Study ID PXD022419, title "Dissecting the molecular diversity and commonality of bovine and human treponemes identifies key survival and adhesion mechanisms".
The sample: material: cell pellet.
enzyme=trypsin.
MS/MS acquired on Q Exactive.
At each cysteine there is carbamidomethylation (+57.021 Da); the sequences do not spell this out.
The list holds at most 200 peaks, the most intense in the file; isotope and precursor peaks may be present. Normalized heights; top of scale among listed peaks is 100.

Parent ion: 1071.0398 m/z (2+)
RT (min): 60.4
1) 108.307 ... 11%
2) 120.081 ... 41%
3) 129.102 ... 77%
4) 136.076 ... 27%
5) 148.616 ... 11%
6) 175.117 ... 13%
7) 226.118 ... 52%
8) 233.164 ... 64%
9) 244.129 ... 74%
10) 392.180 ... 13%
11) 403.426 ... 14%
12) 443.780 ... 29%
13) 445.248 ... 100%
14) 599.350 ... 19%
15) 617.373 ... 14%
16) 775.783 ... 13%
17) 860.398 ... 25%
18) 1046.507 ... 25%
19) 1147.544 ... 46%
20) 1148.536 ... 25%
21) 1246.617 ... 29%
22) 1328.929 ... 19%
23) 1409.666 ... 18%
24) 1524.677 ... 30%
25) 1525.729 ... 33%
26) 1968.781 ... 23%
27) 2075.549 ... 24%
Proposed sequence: FIDKIDYVTSVGWGDGVGGR (0.90)
Calculated monoisotopic mass: 2140.0589 Da | Mass error: +2.9 ppm | Explained intensity: 62% | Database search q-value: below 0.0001 | Protein: CoA-transferase subunit beta (gctB, A0A0B7GUQ3) | Observed mass: 2140.065 Da
Peak assignments: 175.117 y(1), 445.248 y(5), 860.398 y(9), 1046.507 y(11), 1147.544 y(12), 1246.617 y(13), 1409.666 y(14), 1524.677 y(15), 617.373 b(5), 599.350 b(5)-H2O, 233.164 a(2), 244.129 int. DK, 392.180 int. IDY, 120.081 immonium F, 136.076 immonium Y